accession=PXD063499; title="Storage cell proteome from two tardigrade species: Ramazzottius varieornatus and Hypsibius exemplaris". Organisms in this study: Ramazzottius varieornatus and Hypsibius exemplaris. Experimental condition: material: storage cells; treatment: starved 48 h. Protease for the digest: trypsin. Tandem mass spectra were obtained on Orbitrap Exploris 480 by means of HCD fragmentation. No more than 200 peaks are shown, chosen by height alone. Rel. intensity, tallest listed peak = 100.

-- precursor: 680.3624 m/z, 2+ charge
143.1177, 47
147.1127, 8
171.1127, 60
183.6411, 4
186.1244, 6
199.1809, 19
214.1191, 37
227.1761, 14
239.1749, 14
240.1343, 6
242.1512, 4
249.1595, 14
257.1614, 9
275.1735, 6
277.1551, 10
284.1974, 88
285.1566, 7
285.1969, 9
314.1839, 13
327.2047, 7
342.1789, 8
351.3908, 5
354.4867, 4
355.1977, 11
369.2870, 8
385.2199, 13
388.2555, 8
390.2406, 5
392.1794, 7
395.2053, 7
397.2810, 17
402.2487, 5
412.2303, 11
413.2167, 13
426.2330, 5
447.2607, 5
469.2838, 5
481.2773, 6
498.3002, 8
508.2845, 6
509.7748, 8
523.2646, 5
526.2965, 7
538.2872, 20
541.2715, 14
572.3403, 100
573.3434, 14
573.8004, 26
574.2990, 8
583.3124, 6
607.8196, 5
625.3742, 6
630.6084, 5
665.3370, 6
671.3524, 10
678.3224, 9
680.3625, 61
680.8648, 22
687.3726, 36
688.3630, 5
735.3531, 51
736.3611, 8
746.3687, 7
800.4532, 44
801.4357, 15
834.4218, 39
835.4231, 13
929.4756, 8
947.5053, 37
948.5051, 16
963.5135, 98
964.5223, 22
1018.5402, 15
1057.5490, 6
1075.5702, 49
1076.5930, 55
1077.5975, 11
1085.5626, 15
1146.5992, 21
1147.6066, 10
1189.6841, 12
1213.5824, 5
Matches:
#1 GGVAGALVGHEHQK (99%)
PTMs: none
Calculated mass: 1358.7055 Da
Precursor error: +3.5 ppm
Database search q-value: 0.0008
Source protein: Glycine zipper domain-containing protein (RvY_13337-1, A0A1D1VW31)
Residues: 217-230
Peptide ends: one end was not made by the enzyme
Order taken from the database: G1-V3
Labelled peaks: y1 (147.1127) | y2 (275.1735) | y3 (412.2303) | y4 (541.2715) | y5 (678.3224) | y6 (735.3531) | y7 (834.4218) | y8 (947.5053) | y9 (1018.5402) | y9++ (509.7748) | y10 (1075.5702) | y10++ (538.2872) | y11 (1146.5992) | y11++ (573.8004) | b3 (214.1191) | b4 (285.1566) | b5 (342.1789) | b6 (413.2167) | b7 (526.2965) | b8 (625.3742) | b12 (1085.5626) | y2-H2O (257.1614) | y4-H2O (523.2646) | y10-H2O (1057.5490) | b6-H2O (395.2053) | b7-H2O (508.2845) | b10-H2O (801.4357) | a3 (186.1244) | a5 (314.1839) | a6 (385.2199) | a7 (498.3002) | p-H2O++ (671.3524) | p++ (680.3625) | internal-GAL (242.1512) | internal-ALV (284.1974) | y11++ M+1 (574.2990) | p++ M+1 (680.8648) | y6 M+1 (736.3611) | y7 M+1 (835.4231) | y8 M+1 (948.5051) | y11 M+1 (1147.6066)